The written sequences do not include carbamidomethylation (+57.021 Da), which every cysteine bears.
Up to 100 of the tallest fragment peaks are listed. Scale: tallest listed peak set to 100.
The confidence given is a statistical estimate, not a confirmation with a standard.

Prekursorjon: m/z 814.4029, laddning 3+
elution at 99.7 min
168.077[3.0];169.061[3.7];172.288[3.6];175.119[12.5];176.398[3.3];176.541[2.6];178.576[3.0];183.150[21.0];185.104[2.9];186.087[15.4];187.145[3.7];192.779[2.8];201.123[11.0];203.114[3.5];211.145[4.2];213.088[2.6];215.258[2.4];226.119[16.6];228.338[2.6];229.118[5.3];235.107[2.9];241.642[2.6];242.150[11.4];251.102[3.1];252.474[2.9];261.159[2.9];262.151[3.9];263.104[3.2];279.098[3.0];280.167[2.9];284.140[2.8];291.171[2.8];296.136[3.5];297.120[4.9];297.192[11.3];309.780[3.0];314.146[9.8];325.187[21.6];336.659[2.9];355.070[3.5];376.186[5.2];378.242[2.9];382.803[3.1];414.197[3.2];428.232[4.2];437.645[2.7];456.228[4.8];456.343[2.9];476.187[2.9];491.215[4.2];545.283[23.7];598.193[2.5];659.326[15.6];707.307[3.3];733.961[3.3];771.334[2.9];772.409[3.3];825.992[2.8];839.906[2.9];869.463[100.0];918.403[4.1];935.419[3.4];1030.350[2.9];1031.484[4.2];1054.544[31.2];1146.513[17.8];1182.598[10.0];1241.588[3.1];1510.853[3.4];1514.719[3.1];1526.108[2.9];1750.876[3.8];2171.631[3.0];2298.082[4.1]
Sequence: GPAVMAEDFLDIQGQPINPWSR
Certainty: 99%
PTMs: none; Calculated mass: 2440.1845 Da; Precursor error: +1.0 ppm; Backbone bonds with an ion: 15 of 21; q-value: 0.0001; Stretches of unproven order: G1-A3, A6-D8, G14-Q15, P19-W20
Fragment assignments: y(1) at 175.12, y(2) at 262.15, y(4) at 545.28, y(5) at 659.33, y(6) at 772.41, y(7) at 869.46, y(9) at 1054.54, y(10) at 1182.60, b(3) at 226.12, b(4) at 325.19, b(5) at 456.23, b(8) at 771.33, b(9) at 918.40, b(10) at 1031.48, b(11) at 1146.51, b(12)-H2O at 1241.59, a(4) at 297.19, a(5) at 428.23, internal PI-CO at 183.15, internal QG at 186.09, internal LD-CO at 201.12, internal PI at 211.15, internal LD at 229.12, internal DF-CO at 235.11, internal IQ at 242.15, internal FL at 261.16, internal DF at 263.10, internal PW at 284.14, internal QGQ at 314.15, internal DFL at 376.19, internal DIQG at 414.20, internal DFLD at 491.22

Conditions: Proteolytic enzyme: trypsin. For these measurements the instrument was Q Exactive.